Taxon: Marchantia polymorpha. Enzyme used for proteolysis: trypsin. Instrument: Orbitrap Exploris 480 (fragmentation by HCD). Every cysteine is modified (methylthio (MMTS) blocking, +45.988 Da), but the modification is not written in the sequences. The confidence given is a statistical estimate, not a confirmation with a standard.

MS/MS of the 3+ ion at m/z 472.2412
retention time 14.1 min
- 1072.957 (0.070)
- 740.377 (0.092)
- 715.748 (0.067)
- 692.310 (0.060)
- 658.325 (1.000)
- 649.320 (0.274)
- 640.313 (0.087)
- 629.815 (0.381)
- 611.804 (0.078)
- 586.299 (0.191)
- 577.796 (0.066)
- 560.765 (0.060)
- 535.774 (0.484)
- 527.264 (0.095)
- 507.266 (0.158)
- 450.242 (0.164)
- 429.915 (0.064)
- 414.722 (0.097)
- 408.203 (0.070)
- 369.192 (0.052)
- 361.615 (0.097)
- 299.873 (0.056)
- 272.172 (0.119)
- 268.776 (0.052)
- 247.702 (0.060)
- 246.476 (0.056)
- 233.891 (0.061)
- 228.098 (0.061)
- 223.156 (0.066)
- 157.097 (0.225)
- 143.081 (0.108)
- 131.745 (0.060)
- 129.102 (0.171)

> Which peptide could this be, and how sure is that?
VGSTGNAANNTRPR
Assignment confidence: 0.99

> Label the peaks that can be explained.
[(658.325, "b8"), (535.774, "y10^2"), (629.815, "y12^2"), (649.320, "y13-18^2"), (157.097, "b2"), (586.299, "y11^2"), (129.102, "a2"), (450.242, "y8^2"), (507.266, "y9^2"), (272.172, "y2"), (143.081, "internal AA"), (414.722, "y7^2"), (527.264, "y10-17^2"), (740.377, "y6-17"), (640.313, "b8-18"), (611.804, "b13-18^2"), (577.796, "y11-17^2")]